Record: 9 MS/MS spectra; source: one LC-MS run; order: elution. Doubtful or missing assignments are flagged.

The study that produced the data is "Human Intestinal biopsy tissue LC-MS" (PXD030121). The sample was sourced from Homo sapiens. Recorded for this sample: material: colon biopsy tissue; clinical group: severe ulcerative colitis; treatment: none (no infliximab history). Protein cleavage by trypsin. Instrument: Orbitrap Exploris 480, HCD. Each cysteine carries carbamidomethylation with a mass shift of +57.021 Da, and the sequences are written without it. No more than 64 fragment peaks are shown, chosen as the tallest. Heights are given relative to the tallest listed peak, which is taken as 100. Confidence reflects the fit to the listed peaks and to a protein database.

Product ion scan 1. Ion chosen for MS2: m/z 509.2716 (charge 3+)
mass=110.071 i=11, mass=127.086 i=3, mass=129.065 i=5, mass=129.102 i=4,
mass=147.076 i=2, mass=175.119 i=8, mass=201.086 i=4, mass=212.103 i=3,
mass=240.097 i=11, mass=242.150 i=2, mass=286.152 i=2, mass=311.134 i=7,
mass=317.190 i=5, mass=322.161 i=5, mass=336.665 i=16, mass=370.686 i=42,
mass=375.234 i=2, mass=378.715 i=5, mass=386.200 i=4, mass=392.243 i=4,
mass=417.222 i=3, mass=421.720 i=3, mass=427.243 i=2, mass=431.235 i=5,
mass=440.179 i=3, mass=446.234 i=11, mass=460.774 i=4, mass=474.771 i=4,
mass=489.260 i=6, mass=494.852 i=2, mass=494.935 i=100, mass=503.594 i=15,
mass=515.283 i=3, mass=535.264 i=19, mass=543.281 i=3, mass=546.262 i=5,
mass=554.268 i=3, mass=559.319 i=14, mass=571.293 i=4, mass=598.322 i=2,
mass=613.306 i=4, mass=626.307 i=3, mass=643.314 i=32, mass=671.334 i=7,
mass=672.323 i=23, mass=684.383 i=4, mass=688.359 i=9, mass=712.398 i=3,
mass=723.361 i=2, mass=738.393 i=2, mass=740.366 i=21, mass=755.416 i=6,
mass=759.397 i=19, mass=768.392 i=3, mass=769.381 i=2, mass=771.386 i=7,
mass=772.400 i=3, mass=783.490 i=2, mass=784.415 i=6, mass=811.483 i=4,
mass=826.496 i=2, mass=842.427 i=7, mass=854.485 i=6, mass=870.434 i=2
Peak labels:
175.119	y1
375.234	y3
535.264	y4
672.323	y5
336.665	y5++
771.386	y6
386.200	y6++
842.427	y7
421.720	y7++
571.293	b4
286.152	b4++
684.383	b5
755.416	b6
854.485	b7
554.268	b4-NH3
738.393	b6-NH3
503.594	parent-NH3+++
110.071	imm H
Leading candidate: RNEK(carb)IAVHCTVR
Confidence: likely, 80%

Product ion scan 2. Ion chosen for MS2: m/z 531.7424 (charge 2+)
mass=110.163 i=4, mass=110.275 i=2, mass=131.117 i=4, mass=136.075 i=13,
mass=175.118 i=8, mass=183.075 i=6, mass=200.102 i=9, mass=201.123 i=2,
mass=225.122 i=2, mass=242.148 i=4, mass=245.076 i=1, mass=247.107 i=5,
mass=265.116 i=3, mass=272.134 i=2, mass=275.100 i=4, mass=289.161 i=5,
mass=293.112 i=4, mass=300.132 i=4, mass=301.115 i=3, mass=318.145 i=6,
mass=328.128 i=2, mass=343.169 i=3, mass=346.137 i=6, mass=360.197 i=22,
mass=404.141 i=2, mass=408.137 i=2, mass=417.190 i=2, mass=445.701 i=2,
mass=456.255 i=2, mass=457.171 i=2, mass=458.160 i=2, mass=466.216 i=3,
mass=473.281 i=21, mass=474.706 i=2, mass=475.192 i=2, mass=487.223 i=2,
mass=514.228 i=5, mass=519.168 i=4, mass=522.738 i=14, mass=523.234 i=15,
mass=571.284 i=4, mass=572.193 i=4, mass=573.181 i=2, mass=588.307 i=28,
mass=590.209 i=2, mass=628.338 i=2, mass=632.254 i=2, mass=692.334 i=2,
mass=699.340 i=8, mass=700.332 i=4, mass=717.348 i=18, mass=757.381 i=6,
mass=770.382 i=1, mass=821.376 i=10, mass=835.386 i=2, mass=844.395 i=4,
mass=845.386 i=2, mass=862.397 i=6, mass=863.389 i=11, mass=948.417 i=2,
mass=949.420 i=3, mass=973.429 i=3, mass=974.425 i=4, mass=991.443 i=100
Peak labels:
175.118	y1
289.161	y2
360.197	y3
473.281	y4
588.307	y5
717.348	y6
991.443	y8
183.075	b2
346.137	b3
590.209	b5
272.134	y2-NH3
343.169	y3-NH3
456.255	y4-NH3
571.284	y5-NH3
699.340	y6-H2O
862.397	y7-H2O
863.389	y7-NH3
973.429	y8-H2O
974.425	y8-NH3
487.223	y8-H2O++
328.128	b3-H2O
457.171	b4-H2O
572.193	b5-H2O
573.181	b5-NH3
318.145	a3
522.738	parent-H2O++
523.234	parent-NH3++
245.076	internal ED
247.107	internal Q(-nh3)Y-CO
265.116	internal YE-CO
275.100	internal Q(-nh3)Y
293.112	internal YE
404.141	internal Q(-nh3)YE
408.137	internal YED
519.168	internal Q(-nh3)YED
136.075	imm Y
Leading candidate: AQ(-nh3)YEDIANR
Confidence: unlikely, 30%

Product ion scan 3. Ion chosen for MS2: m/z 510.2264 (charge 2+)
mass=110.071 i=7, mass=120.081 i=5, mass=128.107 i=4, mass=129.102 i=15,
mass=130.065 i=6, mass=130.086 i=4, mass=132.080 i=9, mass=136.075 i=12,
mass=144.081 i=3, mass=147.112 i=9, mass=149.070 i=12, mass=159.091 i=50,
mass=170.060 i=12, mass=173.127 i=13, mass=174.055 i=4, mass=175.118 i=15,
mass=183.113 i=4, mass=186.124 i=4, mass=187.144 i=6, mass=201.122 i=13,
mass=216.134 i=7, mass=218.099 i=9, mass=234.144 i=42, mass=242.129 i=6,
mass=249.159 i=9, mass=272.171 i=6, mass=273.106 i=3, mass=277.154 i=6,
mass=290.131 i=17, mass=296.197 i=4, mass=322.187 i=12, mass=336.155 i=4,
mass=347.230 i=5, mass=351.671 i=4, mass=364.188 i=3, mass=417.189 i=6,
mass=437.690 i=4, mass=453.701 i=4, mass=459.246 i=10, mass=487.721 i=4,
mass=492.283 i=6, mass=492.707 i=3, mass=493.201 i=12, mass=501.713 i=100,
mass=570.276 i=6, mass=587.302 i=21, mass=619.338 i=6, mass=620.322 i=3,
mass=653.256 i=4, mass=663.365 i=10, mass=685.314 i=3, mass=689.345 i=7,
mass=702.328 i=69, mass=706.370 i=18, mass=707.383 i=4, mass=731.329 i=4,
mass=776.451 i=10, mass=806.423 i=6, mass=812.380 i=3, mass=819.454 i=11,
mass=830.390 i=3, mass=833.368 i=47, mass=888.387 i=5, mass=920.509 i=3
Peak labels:
175.118	y1
322.187	y2
459.246	y3
587.302	y4
702.328	y5
351.671	y5++
833.368	y6
417.189	y6++
570.276	y4-NH3
290.131	a2
501.713	parent-NH3++
110.071	imm H
120.081	imm F
159.091	imm W
Leading candidate: WMDQHFR
Confidence: confident, 99%
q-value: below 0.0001; Species: Homo sapiens; Peptide ends: one end was not made by the enzyme

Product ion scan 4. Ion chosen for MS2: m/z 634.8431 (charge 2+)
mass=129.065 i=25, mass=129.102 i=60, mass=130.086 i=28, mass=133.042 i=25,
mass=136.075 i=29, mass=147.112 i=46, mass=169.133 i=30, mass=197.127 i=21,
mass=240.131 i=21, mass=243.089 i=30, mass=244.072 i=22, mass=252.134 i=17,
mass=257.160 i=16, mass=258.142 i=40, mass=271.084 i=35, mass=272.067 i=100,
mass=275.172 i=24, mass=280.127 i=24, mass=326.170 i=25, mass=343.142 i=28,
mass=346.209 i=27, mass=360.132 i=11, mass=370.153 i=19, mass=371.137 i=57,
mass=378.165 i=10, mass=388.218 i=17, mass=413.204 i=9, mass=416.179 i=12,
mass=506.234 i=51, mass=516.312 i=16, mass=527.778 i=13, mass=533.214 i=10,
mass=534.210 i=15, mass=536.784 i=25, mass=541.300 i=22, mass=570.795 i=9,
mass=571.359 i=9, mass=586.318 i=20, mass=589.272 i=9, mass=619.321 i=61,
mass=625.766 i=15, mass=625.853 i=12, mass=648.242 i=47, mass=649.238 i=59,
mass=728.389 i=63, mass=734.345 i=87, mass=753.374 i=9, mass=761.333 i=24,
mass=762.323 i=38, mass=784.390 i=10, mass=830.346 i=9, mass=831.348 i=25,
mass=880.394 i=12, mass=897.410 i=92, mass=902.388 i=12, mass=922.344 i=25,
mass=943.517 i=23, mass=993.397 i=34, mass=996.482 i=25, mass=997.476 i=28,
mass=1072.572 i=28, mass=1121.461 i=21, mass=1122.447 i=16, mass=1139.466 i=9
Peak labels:
147.112	y1
388.218	y4
516.312	y5
728.389	y7
943.517	y9
1072.572	y10
536.784	y10++
586.318	y11++
197.127	b2
326.170	b3
413.204	b4
541.300	b5
753.374	b7
129.102	y1-H2O
130.086	y1-NH3
527.778	y10-H2O++
169.133	a2
Leading candidate: PVESKPDKPSGK
Confidence: confident, 99%
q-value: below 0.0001; Species: Homo sapiens; Peptide ends: one end was not made by the enzyme

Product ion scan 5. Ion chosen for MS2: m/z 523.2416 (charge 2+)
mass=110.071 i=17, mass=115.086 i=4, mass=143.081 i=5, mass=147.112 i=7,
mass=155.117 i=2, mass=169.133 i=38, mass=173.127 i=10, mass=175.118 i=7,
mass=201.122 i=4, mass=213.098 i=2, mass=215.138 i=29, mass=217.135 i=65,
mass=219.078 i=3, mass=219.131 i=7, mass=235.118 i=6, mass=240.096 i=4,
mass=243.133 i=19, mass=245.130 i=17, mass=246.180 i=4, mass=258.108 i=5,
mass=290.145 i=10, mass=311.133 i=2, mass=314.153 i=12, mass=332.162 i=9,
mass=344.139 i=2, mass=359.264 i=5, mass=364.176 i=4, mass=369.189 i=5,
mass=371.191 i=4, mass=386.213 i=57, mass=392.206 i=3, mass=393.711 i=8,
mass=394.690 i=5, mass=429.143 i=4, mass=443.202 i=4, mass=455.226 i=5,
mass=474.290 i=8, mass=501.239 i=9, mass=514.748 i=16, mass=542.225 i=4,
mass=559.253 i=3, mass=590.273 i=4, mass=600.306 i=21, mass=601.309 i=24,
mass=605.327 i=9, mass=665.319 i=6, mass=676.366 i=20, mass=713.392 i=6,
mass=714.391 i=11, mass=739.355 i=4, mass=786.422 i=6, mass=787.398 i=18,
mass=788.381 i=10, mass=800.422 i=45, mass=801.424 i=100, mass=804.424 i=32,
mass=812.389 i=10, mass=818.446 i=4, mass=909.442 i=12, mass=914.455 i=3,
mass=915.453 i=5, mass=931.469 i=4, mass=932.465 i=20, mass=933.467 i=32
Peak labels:
213.098	y2
344.139	y3
443.202	y4
590.273	y5
788.381	y7
394.690	y7++
143.081	b2
258.108	b3
240.096	b3-H2O
115.086	a2
110.071	imm H
Leading candidate: AADPTFVMGH
Confidence: likely, 80%

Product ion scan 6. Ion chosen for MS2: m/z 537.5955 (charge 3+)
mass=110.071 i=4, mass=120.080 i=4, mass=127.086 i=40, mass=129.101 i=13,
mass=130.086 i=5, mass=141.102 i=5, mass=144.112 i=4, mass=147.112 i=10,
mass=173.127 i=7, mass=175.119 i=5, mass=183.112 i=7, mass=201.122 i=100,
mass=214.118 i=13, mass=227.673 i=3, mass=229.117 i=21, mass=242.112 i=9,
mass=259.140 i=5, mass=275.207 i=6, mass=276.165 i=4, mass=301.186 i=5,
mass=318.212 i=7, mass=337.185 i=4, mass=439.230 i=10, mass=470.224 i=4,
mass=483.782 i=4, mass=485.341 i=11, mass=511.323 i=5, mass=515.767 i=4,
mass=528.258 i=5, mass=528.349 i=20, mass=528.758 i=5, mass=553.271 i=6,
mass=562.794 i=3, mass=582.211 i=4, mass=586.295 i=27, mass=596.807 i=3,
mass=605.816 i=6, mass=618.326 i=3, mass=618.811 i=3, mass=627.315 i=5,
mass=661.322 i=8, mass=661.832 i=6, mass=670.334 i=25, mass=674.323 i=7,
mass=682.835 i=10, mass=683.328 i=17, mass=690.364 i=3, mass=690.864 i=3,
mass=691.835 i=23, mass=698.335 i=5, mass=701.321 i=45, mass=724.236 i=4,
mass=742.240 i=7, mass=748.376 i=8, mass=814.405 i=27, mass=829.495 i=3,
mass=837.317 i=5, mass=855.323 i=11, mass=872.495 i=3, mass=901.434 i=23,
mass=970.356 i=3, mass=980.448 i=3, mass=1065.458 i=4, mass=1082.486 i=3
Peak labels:
147.112	y1
318.212	y2
528.349	y4
872.495	y7
562.794	y9++
627.315	y10++
691.835	y11++
748.376	y12++
229.117	b2
970.356	b8
129.101	y1-H2O
130.086	y1-NH3
301.186	y2-NH3
511.323	y4-NH3
682.835	y11-H2O++
683.328	y11-NH3++
201.122	a2
110.071	imm H
Leading candidate: DLEEDHACIPIK(carb)K
Confidence: probable, 90%
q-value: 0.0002; Species: Homo sapiens

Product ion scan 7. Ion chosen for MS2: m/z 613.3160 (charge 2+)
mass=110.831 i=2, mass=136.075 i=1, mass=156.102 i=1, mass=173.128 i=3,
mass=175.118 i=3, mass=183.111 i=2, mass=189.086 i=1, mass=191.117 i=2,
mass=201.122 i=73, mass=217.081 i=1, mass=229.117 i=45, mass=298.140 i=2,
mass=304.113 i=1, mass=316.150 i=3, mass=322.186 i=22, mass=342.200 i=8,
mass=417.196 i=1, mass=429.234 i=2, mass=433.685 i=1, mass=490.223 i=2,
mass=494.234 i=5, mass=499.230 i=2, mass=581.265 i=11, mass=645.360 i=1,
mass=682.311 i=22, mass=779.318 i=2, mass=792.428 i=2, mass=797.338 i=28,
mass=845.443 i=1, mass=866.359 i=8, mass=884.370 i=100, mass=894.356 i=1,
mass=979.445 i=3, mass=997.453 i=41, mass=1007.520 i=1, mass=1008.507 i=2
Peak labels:
175.118	y1
645.360	y5
792.428	y6
1007.520	y8
581.265	b5
191.117	a2
Leading candidate: AFSQFGK(carb)LER
Confidence: unlikely, 30%

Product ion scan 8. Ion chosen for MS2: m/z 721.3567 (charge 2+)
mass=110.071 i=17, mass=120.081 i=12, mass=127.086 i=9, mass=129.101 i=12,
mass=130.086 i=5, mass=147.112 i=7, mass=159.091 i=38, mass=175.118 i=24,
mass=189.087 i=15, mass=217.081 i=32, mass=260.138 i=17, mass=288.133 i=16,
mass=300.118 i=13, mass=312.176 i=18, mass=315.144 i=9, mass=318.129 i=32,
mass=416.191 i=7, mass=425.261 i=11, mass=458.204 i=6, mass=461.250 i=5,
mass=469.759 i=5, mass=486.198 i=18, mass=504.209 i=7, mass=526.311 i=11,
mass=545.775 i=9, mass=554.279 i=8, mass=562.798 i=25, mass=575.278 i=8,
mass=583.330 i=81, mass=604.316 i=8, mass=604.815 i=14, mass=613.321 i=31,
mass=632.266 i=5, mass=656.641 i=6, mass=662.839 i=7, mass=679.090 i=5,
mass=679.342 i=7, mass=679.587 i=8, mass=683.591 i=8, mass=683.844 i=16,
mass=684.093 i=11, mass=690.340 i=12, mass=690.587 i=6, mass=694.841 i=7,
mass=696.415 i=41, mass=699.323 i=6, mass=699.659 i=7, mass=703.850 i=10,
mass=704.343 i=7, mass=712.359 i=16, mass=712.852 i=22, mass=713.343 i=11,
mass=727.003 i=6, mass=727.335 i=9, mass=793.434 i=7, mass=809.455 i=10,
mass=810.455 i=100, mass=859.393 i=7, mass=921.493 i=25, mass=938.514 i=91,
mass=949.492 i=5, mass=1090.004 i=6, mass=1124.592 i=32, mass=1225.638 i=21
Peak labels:
175.118	y1
312.176	y2
425.261	y3
526.311	y4
583.330	y5
696.415	y6
810.455	y7
938.514	y8
469.759	y8++
1124.592	y9
562.798	y9++
1225.638	y10
613.321	y10++
217.081	b2
318.129	b3
504.209	b4
632.266	b5
859.393	b7
793.434	y7-NH3
921.493	y8-NH3
461.250	y8-NH3++
604.316	y10-H2O++
604.815	y10-NH3++
300.118	b3-H2O
486.198	b4-H2O
189.087	a2
712.359	parent-H2O++
712.852	parent-NH3++
260.138	internal TW-CO
288.133	internal TW
315.144	internal WQ
416.191	internal TWQ
110.071	imm H
159.091	imm W
Leading candidate: SETWQNLGTLHR
Confidence: confident, 99%
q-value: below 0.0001; Species: Homo sapiens; Peptide ends: one end was not made by the enzyme

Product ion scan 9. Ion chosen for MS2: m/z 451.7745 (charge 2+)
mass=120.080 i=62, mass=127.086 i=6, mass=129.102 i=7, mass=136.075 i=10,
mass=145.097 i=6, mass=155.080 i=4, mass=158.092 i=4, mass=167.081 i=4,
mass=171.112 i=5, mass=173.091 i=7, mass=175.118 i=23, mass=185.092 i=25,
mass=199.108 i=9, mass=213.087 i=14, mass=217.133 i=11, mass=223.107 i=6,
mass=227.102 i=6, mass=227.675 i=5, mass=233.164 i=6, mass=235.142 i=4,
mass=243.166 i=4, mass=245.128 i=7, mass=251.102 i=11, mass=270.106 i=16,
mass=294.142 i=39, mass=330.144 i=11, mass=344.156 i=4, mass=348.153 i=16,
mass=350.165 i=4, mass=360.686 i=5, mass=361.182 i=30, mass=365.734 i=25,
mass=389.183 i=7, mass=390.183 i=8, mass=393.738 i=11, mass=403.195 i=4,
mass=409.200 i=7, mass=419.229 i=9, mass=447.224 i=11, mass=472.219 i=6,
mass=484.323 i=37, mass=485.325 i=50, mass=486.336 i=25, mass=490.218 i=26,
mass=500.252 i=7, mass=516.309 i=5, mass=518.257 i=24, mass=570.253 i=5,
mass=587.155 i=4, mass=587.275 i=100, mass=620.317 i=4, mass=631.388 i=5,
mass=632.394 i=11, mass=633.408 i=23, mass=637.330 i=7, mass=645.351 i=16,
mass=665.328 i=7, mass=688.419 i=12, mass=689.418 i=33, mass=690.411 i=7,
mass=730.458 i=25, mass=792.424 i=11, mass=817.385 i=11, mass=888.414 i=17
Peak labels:
175.118	y1
486.336	y4
633.408	y5
730.458	y6
365.734	y6++
173.091	b2
158.092	y1-NH3
155.080	b2-H2O
145.097	a2
120.080	imm F
Leading candidate: ATPFLVVR
Confidence: probable, 95%
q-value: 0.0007; Species: Homo sapiens; Peptide ends: one end was not made by the enzyme